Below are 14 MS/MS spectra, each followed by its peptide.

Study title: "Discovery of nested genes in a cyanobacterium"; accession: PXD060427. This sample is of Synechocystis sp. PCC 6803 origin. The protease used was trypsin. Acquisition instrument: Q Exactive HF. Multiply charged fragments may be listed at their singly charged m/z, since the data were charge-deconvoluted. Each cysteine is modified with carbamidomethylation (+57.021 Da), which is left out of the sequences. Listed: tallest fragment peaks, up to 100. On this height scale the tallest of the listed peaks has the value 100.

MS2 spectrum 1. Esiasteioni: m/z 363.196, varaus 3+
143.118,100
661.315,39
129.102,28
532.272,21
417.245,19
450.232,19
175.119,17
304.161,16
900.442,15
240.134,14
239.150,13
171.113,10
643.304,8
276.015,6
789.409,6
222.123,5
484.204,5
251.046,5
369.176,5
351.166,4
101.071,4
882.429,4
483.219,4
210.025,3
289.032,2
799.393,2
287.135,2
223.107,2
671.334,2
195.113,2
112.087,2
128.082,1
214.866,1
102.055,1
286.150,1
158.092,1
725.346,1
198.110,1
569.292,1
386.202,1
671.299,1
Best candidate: GIQKEDIER
Confidence: very strong
Molecular formula: C45H78N14O17
Share of listed intensity explained: 72%
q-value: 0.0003
Protein match: Elongation factor Tu (tuf, P74227)
Order taken from the database: G1-I2
Fragment assignments: 101.071 imm(Q), 102.055 imm(E), 112.087 imm(R-17), 143.118 a2, 158.092 y1-17, 171.113 b2, 175.119 y1, 286.150 y2-18, 287.135 y2-17, 304.161 y2, 386.202 y6-18^2, 417.245 y3, 450.232 y7-18^2, 532.272 y4, 643.304 y5-18, 661.315 y5, 671.334 b6, 789.409 y6, 900.442 y7-17

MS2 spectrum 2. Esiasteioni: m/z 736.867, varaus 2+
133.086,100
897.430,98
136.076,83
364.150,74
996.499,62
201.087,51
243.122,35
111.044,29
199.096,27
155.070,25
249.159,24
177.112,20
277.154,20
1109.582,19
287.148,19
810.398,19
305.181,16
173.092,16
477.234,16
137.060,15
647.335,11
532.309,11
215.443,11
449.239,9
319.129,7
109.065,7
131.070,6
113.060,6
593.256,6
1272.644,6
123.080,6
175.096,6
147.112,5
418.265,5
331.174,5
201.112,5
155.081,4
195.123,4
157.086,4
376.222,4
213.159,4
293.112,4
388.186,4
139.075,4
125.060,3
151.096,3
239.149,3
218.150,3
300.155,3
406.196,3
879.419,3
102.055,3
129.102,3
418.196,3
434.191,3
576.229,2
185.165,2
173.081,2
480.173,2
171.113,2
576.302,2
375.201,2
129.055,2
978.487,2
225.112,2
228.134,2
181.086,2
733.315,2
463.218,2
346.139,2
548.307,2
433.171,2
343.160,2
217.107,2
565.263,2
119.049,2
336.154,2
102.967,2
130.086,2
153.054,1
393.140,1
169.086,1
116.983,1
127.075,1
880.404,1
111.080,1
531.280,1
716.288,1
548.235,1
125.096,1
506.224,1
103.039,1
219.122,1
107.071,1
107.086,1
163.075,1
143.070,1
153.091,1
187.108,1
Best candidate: AEYLVSYDNLSAK
Confidence: very strong
Molecular formula: C66H101N15O23
Share of listed intensity explained: 59%
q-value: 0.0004
Protein match: Phycobilisome 32.1 kDa linker polypeptide, phycocyanin-associated, rod 2 (cpcC2, P73204)
Order taken from the database: A1-E2
Fragment assignments: 102.055 imm(E), 129.102 y1-18, 130.086 y1-17, 136.076 imm(Y), 147.112 y1, 173.092 a2, 185.165 LV-28 internal, 187.108 VS internal, 201.087 b2, 213.159 LV internal, 218.150 y2, 228.134 NL internal, 249.159 YL-28 internal, 277.154 YL internal, 293.112 EY internal, 305.181 y3, 336.154 a3, 343.160 DNL internal, 346.139 b3-18, 364.150 b3, 376.222 YLV internal, 388.186 EYL-18 internal, 393.140 YDN internal, 406.196 EYL internal, 418.265 y4, 449.239 a4, 477.234 b4, 480.173 SYDN internal, 506.224 YDNL internal, 532.309 y5, 548.307 a5, 576.302 b5, 647.335 y6, 810.398 y7, 879.419 y8-18, 880.404 y8-17, 897.430 y8, 978.487 y9-18, 996.499 y9, 1109.582 y10, 1272.644 y11

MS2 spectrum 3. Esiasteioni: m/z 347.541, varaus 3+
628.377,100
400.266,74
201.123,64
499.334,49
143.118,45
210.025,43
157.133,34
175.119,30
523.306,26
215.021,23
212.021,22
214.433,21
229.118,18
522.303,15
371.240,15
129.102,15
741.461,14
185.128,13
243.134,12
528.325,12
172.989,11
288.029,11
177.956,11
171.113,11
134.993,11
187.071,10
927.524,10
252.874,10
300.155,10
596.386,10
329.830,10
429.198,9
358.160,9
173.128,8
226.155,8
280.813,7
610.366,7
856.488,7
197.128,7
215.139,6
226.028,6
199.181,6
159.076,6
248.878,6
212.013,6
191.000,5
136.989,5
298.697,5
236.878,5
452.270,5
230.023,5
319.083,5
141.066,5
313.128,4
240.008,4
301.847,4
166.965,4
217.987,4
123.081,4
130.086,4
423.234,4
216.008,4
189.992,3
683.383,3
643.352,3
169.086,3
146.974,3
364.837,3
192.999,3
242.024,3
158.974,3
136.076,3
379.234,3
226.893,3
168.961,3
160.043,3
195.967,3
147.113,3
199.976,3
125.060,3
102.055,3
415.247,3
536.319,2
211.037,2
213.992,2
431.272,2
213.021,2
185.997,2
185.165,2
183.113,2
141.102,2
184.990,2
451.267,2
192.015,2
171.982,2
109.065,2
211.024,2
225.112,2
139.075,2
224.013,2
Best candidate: LADIEVPKR
Confidence: very strong
Molecular formula: C46H81N13O14
Share of listed intensity explained: 36%
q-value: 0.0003
Protein match: NAD(P)H-quinone oxidoreductase subunit H (ndhH, P27724)
Order taken from the database: P7-K8
Fragment assignments: 102.055 imm(E), 157.133 a2, 175.119 y1, 185.128 b2, 300.155 b3, 358.160 DIE internal, 400.266 y3, 429.198 ADIE internal, 499.334 y4, 610.366 y5-18, 628.377 y5, 741.461 y6, 856.488 y7, 927.524 y8

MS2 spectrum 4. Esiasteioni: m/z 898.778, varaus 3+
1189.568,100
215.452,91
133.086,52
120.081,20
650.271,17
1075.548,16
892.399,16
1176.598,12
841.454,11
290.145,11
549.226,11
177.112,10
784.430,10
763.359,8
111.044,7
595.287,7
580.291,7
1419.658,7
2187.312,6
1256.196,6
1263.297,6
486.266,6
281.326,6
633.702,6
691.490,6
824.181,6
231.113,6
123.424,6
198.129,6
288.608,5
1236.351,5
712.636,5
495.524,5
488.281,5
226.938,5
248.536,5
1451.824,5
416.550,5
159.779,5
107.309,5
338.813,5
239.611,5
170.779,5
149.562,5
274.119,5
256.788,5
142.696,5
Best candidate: SRLEANLGSFTVTEPSIELTSGDDR
Confidence: very strong
Molecular formula: C113H184N32O44
Share of listed intensity explained: 45%
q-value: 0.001
Protein match: Photosystem II extrinsic protein U (psbU, Q55332)
Order taken from the database: S1-E4, A5-L7, S9-F10, T13-E14, P15-I17, S21-D23, D24-R25
Fragment assignments: 120.081 imm(F), 290.145 y2, 486.266 b4, 549.226 y5, 580.291 b11-17^2, 595.287 y11^2, 650.271 y6, 763.359 y7, 784.430 b7, 841.454 b8, 892.399 y8, 1075.548 b10, 1176.598 b11, 1189.568 y11, 1419.658 y13

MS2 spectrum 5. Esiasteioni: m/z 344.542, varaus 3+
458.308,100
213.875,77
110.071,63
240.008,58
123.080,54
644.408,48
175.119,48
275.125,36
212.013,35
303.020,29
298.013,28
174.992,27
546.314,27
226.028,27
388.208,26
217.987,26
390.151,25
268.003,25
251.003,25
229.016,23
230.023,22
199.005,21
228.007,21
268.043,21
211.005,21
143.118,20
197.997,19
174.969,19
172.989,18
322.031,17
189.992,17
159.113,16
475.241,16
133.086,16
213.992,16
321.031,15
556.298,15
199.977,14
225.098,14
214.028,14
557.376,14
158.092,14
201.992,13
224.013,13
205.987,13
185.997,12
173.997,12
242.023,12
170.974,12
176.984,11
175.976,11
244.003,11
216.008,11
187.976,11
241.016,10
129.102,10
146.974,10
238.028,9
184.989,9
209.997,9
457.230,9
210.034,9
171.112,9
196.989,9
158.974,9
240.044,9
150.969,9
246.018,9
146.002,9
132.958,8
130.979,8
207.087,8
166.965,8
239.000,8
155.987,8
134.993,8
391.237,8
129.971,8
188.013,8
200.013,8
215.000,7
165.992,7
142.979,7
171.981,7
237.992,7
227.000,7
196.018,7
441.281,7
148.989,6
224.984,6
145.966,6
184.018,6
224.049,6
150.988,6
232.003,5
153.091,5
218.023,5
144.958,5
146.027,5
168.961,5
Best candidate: IHHSVLGIR
Confidence: very strong
Molecular formula: C46H78N16O11
Share of listed intensity explained: 22%
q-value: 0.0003
Protein match: Glucose-1-phosphate adenylyltransferase (glgC, P52415)
Order taken from the database: I1-H2, L6-I8
Fragment assignments: 110.071 imm(H), 158.092 y1-17, 175.119 y1, 388.208 b3, 391.237 y7^2, 441.281 y4-17, 457.230 b4-18, 458.308 y4, 475.241 b4, 556.298 b5-18, 557.376 y5, 644.408 y6

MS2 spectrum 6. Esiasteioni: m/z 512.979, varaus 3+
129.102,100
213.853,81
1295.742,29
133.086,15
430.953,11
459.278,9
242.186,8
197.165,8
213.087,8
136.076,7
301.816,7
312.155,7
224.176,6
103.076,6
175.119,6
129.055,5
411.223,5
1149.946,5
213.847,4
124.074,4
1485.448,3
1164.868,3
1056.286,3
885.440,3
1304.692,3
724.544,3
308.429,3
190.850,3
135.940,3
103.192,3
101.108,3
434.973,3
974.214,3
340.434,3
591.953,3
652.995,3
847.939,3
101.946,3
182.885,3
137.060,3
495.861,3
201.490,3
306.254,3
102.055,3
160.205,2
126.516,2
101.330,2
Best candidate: KLPDVVVIVDQRR
Confidence: strong
Molecular formula: C68H121N21O19
Share of listed intensity explained: 15%
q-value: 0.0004
Protein match: Small ribosomal subunit protein uS2 (rpsB, P74071)
Order taken from the database: K1-L2, P3-D10, Q11-R12
Fragment assignments: 101.108 a1, 175.119 y1, 224.176 b2-18, 242.186 b2, 459.278 y3, 1295.742 y11

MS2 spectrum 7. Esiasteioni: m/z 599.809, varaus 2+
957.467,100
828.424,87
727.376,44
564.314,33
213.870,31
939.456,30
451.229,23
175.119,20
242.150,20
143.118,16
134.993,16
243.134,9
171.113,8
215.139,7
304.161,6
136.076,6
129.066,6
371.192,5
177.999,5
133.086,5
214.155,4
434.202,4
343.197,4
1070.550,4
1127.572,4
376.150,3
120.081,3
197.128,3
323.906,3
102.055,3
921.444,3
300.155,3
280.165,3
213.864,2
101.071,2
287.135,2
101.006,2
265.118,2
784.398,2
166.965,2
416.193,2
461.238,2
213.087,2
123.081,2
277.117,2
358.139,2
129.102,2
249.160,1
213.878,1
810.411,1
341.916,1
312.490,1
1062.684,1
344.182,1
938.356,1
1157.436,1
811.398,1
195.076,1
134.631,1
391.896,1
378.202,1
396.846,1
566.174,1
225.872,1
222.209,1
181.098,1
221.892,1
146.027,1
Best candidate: AGIETYLFER
Confidence: very strong
Molecular formula: C55H83N13O17
Share of listed intensity explained: 80%
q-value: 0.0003
Protein match: Geranylgeranyl diphosphate reductase (chlP, Q55087)
Order taken from the database: none
Fragment assignments: 101.071 a2, 102.055 imm(E), 120.081 imm(F), 129.066 b2, 136.076 imm(Y), 143.118 GI-28 internal, 171.113 GI internal, 175.119 y1, 214.155 a3, 215.139 IE-28 internal, 242.150 b3, 243.134 IE internal, 265.118 TY internal, 277.117 FE internal, 287.135 y2-17, 300.155 GIE internal, 304.161 y2, 343.197 a4, 344.182 IET internal, 371.192 b4, 378.202 TYL internal, 434.202 y3-17, 451.229 y3, 564.314 y4, 727.376 y5, 810.411 y6-18, 811.398 y6-17, 828.424 y6, 939.456 y7-18, 957.467 y7, 1070.550 y8, 1127.572 y9

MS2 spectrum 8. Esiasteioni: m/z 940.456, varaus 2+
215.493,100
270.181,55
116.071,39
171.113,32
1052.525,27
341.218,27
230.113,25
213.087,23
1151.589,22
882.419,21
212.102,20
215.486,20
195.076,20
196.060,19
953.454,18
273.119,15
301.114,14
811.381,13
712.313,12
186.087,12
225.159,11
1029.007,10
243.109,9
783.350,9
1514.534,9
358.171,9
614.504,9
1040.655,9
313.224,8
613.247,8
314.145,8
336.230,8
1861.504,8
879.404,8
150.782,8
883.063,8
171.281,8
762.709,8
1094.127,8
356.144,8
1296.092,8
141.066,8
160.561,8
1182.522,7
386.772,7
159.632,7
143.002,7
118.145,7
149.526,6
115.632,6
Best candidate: VAVAPEEGAEVVNGEAGANP
Confidence: strong
Molecular formula: C79H126N22O31
Share of listed intensity explained: 46%
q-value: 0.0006
Protein match: Protein GrpE (grpE, Q59978)
Order taken from the database: V1-A2, P5-E10, N13-A16, G17-A18
Fragment assignments: 116.071 y1, 171.113 b2, 212.102 y2-18, 213.087 y2-17, 230.113 y2, 243.109 GAN internal, 270.181 b3, 301.114 NGE internal, 313.224 a4, 314.145 AGAN internal, 341.218 b4, 356.144 PEE internal, 358.171 y4, 613.247 PEEGAE internal, 953.454 b10, 1052.525 b11, 1151.589 b12

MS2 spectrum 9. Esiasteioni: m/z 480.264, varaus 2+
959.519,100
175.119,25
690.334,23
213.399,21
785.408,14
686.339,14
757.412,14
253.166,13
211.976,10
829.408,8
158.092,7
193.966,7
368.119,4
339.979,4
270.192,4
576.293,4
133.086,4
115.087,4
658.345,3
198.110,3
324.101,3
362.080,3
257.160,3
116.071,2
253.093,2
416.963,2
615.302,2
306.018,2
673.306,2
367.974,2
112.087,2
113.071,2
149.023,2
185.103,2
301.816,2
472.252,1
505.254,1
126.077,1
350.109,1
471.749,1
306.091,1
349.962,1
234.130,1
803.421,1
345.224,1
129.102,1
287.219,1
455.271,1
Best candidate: IRNACAVR
Confidence: very strong
Molecular formula: C38H70N16O11S
Share of listed intensity explained: 73%
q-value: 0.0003
Protein match: Small ribosomal subunit protein uS8 (rpsH, P73307)
Order taken from the database: I1-R2
Fragment assignments: 112.087 imm(R-17), 158.092 y1-17, 175.119 y1, 253.166 b2-17, 257.160 y2-17, 270.192 b2, 345.224 y3, 455.271 b4, 471.749 parent-17^2, 472.252 parent-17^2 iso1, 505.254 y4, 576.293 y5, 615.302 b5, 658.345 a6, 673.306 y6-17, 686.339 b6, 690.334 y6, 757.412 a7, 785.408 b7, 829.408 y7-17, 959.519 parent

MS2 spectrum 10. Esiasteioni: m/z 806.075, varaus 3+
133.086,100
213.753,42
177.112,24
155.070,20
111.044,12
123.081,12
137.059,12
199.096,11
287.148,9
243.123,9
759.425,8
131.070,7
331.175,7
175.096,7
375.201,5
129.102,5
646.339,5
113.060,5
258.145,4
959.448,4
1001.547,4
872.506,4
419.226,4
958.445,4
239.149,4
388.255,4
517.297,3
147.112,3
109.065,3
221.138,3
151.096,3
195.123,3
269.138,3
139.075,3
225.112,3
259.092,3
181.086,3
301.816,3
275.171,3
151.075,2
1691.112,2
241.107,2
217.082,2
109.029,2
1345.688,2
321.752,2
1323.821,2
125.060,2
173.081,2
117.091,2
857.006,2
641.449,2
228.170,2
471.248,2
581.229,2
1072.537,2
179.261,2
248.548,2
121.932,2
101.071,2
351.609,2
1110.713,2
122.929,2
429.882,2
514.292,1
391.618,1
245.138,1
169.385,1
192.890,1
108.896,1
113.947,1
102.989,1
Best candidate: VKEATDAGADIAGSEELIEEIQK
Confidence: strong
Molecular formula: C102H170N26O41
Share of listed intensity explained: 13%
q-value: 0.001
Protein match: Large ribosomal subunit protein uL1 (rplA, P36236)
Order taken from the database: V1-K2, E3-D10, A12-E15
Fragment assignments: 101.071 imm(Q), 129.102 y1-18, 147.112 y1, 228.170 b2, 258.145 y2-17, 275.171 y2, 388.255 y3, 517.297 y4, 646.339 y5, 759.425 y6, 872.506 y7, 958.445 b10, 959.448 b10 iso1, 1001.547 y8, 1345.688 y12

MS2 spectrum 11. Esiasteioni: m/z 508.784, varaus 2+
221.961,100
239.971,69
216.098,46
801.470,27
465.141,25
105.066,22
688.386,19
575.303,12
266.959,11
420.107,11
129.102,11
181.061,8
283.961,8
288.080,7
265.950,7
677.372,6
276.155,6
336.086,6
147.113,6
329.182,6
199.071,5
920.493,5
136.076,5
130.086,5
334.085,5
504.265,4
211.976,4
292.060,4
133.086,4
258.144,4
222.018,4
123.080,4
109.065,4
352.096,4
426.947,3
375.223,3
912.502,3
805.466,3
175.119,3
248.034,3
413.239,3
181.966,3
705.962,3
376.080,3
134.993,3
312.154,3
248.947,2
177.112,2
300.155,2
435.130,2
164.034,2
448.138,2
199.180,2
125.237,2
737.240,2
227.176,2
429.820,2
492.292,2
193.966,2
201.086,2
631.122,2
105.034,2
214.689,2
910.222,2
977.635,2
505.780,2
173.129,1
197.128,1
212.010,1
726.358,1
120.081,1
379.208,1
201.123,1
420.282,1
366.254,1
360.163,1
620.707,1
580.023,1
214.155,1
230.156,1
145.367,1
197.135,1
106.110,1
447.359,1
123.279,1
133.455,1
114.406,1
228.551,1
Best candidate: SQLLAEVEK
Confidence: very strong
Molecular formula: C44H77N11O16
Share of listed intensity explained: 29%
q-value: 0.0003
Protein match: Sll0185 protein (sll0185, Q55770)
Order taken from the database: S1-Q2
Fragment assignments: 129.102 y1-18, 130.086 y1-17, 147.113 y1, 199.071 b2-17, 216.098 b2, 258.144 y2-18, 276.155 y2, 300.155 AEV internal, 312.154 b3-17, 329.182 b3, 375.223 y3, 413.239 LAEV internal, 504.265 y4, 575.303 y5, 688.386 y6, 801.470 y7, 912.502 y8-17

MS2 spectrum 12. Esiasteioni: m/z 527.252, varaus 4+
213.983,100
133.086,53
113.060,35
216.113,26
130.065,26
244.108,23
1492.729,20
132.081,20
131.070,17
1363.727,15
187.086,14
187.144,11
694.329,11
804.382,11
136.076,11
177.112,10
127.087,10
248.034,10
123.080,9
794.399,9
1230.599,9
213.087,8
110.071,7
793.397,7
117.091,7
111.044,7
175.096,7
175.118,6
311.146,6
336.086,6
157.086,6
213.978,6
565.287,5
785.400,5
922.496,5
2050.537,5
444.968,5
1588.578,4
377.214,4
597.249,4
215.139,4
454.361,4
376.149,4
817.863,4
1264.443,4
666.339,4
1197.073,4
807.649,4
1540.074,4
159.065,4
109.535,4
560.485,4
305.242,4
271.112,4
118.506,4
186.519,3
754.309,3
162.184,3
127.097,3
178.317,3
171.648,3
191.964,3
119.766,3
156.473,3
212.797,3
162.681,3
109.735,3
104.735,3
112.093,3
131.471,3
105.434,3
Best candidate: GWTGPDYVDGHKVEGFWR
Confidence: strong
Molecular formula: C98H132N26O27
Share of listed intensity explained: 21%
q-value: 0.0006
Protein match: Probable phosphoketolase (slr0453, P74690)
Order taken from the database: G1-W2, T3-P5, Y7-V8, D9-K12, G15-W17
Fragment assignments: 110.071 imm(H), 136.076 imm(Y), 175.118 y1, 216.113 a2, 244.108 b2, 376.149 PDY internal, 565.287 y4, 694.329 y5, 793.397 y6, 804.382 y13^2, 1230.599 y10, 1492.729 y12

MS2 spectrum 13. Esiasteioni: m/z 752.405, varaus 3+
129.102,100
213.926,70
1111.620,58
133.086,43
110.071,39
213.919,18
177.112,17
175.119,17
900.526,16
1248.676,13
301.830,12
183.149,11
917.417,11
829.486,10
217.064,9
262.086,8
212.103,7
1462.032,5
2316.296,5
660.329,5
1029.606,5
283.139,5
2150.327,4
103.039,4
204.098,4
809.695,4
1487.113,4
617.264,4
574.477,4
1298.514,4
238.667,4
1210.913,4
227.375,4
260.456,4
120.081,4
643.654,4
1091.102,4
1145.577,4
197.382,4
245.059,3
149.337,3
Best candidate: KVSDLYGMIHPNALNNLTVR
Confidence: strong
Molecular formula: C99H163N29O29S
Share of listed intensity explained: 28%
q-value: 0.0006
Protein match: Rehydrin (slr1198, P73348)
Order taken from the database: K1-I9, P11-N12, L14-V19
Fragment assignments: 110.071 imm(H), 175.119 y1, 283.139 PNA internal, 829.486 y7, 900.526 y8, 1111.620 y10, 1248.676 y11

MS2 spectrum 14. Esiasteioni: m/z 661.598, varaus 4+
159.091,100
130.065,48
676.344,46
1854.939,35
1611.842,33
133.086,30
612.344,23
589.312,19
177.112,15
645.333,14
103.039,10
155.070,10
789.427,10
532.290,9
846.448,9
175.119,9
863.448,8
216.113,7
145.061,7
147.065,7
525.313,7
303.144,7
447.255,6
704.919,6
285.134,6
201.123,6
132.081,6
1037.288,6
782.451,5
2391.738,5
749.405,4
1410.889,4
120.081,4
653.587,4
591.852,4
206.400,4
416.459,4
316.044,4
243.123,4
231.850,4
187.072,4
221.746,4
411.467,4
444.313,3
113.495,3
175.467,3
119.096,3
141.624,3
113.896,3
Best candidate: RVEGVGTVTREEAINWGLSGPM(ox)LR
Confidence: strong
Molecular formula: C113H187N35O36S
Share of listed intensity explained: 57%
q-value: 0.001
Protein match: NAD(P)H-quinone oxidoreductase subunit H (ndhH, P27724)
Order taken from the database: R1-I14, P21-L23
Fragment assignments: 120.081 b2-17^2, 145.061 SG internal, 159.091 imm(W), 175.119 y1, 187.072 EG internal, 201.123 TV internal, 525.313 y5-64, 532.290 y4, 589.312 y5, 612.344 y6-64, 676.344 y6, 749.405 b14^2, 782.451 y8-64, 789.427 y7, 846.448 y8, 1611.842 b15, 1854.939 b17